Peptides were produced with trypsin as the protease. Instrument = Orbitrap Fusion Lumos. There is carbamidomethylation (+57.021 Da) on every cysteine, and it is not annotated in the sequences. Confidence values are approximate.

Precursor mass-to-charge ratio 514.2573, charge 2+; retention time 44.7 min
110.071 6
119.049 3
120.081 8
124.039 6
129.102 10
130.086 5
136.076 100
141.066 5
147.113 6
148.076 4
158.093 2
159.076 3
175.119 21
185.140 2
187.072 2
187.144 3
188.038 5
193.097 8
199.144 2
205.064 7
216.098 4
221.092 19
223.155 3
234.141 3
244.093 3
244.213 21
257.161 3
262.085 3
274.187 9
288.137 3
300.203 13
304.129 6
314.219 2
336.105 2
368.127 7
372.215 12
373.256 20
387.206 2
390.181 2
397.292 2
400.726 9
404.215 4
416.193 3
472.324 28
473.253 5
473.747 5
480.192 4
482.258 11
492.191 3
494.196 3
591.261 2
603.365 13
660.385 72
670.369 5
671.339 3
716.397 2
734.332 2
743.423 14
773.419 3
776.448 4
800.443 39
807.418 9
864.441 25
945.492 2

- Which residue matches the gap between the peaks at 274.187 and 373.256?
  Taking the difference yields 99.069, in agreement with valine (V), residue mass 99.068.

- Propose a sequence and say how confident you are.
  YGM[+15.9949]GMVVVR [almost certain, 99%]

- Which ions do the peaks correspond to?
  Imm-Y at 136.076 | y1-NH3 at 158.093 | y1 at 175.119 | a2 at 193.097 | internal-VV at 199.144 | internal-GM[+15.9949] at 205.064 | b2 at 221.092 | y2-NH3 at 257.161 | internal-GM[+15.9949]G at 262.085 | y2 at 274.187 | internal-GMV at 288.137 | b3-CH4SO at 304.129 | internal-M[+15.9949]GM at 336.105 | b3 at 368.127 | y7-CH4SO^2 at 372.215 | y3 at 373.256 | internal-GMVV at 387.206 | y7^2 at 404.215 | y4 at 472.324 | parent-CH4SO^2 at 482.258 | b5-CH4SO at 492.191 | b6-CH4SO at 591.261 | y5 at 603.365 | y6 at 660.385 | y7-CH4SO at 743.423 | y8-CH4SO at 800.443 | y7 at 807.418 | y8 at 864.441

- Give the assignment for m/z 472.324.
  m/z 472.324, ion y4, the last 4 residues (VVVR), charge 1+.

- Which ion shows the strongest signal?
  That's Imm-Y at m/z 136.076, in other words the immonium ion of tyrosine.

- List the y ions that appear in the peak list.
  y1, y2, y3, y4, y5, y6, y7 and y8.